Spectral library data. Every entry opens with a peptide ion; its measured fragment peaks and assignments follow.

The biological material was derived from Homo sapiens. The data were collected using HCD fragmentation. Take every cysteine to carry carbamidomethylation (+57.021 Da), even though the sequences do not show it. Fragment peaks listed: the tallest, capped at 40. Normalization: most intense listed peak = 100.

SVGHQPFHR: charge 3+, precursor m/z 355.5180
110.072,19 [H immonium] 114.092,14 120.081,4 [F immonium]
122.072,9 150.067,7 155.093,4
158.093,3 [y1-17] 159.113,100 [a2] 167.093,17 [int(GH-28)]
175.120,30 [y1] 177.078,8 178.062,21
187.108,7 [b2] 195.088,73 [int(GH)] 252.147,5
266.126,6 [int(HQ)] 267.000,8 268.979,8
285.010,63 288.110,14 294.161,4
295.152,5 [y2-17] 305.136,16 306.118,10
312.179,15 [y2] 323.147,18 [int(GHQ)] 333.678,5
334.173,5 [y5-17^2] 382.188,3 [int(PFH)] 393.693,4
422.207,8 431.210,6 [y7-17^2] 439.724,7 [y7^2]
459.248,7 [y3] 510.246,4 [int(HQPF)] 539.275,6 [y4-17]
556.301,95 [y4] 666.349,14 667.335,27 [y5-17]
684.359,25 [y5]
ID confidence: 99%

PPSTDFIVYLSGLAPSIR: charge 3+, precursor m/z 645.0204
136.076,93 [Y immonium] 173.129,3 [int(LS-28)] 175.119,12 [y1]
185.089,9 201.123,8 [int(LS)] 236.648,6 [y4^2]
240.134,4 [int(LSG-18)] 249.160,9 [int(YL-28)] 258.145,9 [int(LSG)]
277.154,4 [int(YL)] 282.143,4 [b3] 329.182,3 [int(SGLA)]
346.176,5 365.183,3 [b4-18] 375.237,3 [y3]
379.692,3 383.195,4 [b4] 429.224,6
455.262,14 [y4-17] 472.288,74 [y4] 480.209,4 [b5-18]
498.220,16 [b5] 510.752,4 526.302,4 [y5-17]
543.325,52 [y5] 617.293,3 656.409,22 [y6]
713.430,63 [y7] 730.377,11 [a7] 740.361,3 [b7-18]
758.372,51 [b7] 782.454,4 [y8-18] 800.463,100 [y8]
829.448,7 [a8] 857.441,93 [b8] 913.548,18 [y9]
992.506,6 [a9] 1020.504,39 [b9] 1076.611,9 [y10]
1277.639,5 [b12]
ID confidence: 99%

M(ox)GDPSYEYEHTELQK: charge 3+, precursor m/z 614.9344
110.071,9 [H immonium] 129.102,24 [y1-18] 136.076,26 [Y immonium]
141.065,13 [b2-64] 147.113,16 [y1] 185.091,11 [int(PS)]
199.180,11 201.122,12 205.064,57 [b2]
229.118,40 256.092,35 [b3-64] 301.129,20
320.090,41 [b3] 342.202,20 378.205,9 [y6^2]
388.254,9 [y3] 477.195,11 [int(PSYE)] 508.572,19 [y12^3]
524.263,15 [y8^2] 593.599,30 [p-64^3] 618.342,20 [y5]
670.314,15 [y10^2] 704.296,13 713.829,26 [y11^2]
753.343,12 [y12-18^2] 755.403,25 [y6] 762.353,100 [y12^2]
774.352,25 775.333,33 797.467,11
798.466,14 848.371,10 [y14^2] 884.444,11 [y7]
887.429,16 888.419,22 889.411,12
926.529,22 1001.502,11 1047.513,23 [y8]
1176.545,13 [y9]
ID confidence: 99%

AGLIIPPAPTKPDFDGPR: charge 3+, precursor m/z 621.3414
129.102,12 136.076,9 147.113,4
175.119,8 [y1] 183.149,5 185.165,8
197.128,5 199.180,8 [int(LI-28)] 201.124,10
213.160,5 219.149,11 227.175,6 [int(LI)]
229.118,4 242.150,35 [b3] 247.144,8
266.150,8 [int(PPA)] 310.212,5 327.202,5 [int(PTK)]
327.239,19 [a4] 329.193,26 [y3] 355.234,23 [b4]
465.574,11 565.285,13 [y10^2] 591.289,8 [y5]
592.357,5 600.804,6 [y11^2] 630.357,9
649.332,14 [y12^2] 697.857,100 [y13^2] 743.443,19
754.398,6 [y14^2] 786.475,8 803.368,16 [y7]
804.396,6 890.514,5 969.469,4
1066.520,13 1129.564,17 [y10] 1200.606,6 [y11]
1297.655,14 [y12]
ID confidence: 99%

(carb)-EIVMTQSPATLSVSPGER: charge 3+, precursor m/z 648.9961
136.076,19 145.061,17 [a1] 147.113,18
159.092,19 170.060,8 171.113,14
173.056,85 [b1] 173.129,11 [int(LS-28)] 175.119,24 [y1]
184.255,9 185.165,10 187.145,8 [int(TL-28)]
201.124,13 [int(LS)] 215.139,10 [int(TL)] 230.114,13 [int(TQ)]
258.109,9 258.145,14 [a2] 286.140,100 [b2]
317.146,10 [int(TQS)] 385.209,55 [b3] 441.208,8 [y4-17]
458.236,34 [y4] 545.269,70 [y5] 566.368,9
644.337,37 [y6] 645.352,23 712.447,10
731.370,81 [y7] 758.445,37 809.456,8
844.454,23 [y8] 857.511,32 928.547,23
945.501,20 [y9] 999.590,16 1016.539,9 [y10]
1095.585,9 [y11-18] 1113.594,52 [y11] 1185.655,8
1200.623,21 [y12]
ID confidence: 99%

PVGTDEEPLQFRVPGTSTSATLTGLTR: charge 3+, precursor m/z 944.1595
197.129,37 [b2] 214.102,5 242.095,8
254.150,15 [b3] 337.190,5 [b4-18] 355.201,10 [b4]
452.218,4 [b5-18] 470.225,21 [b5] 599.266,7 [b6]
660.408,5 [y6] 681.868,6 [y14^2] 685.341,8 [b12^2]
700.322,5 710.303,6 [b7-18] 728.307,16 [b7]
734.875,7 [b13^2] 761.458,8 [y7] 809.451,10 [y16^2]
832.489,5 [y8] 882.983,13 [y17^2] 919.520,8 [y9]
938.169,7 [p-18^3] 938.489,16 [p-17^3] 947.013,8 [y18^2]
1003.563,4 [y19^2] 1004.544,6 1020.570,5 [y10]
1043.582,6 [y20-17^2] 1052.083,84 [y20^2] 1107.610,10 [y11]
1116.608,23 [y21^2] 1172.613,6 [y22-17^2] 1181.135,26 [y22^2]
1234.635,5 1238.642,22 [y23^2] 1289.158,12 [y24^2]
1308.667,8 [y25-18^2] 1317.686,100 [y25^2] 1362.726,21 [y14]
1367.218,14 [y26^2]
ID confidence: 99%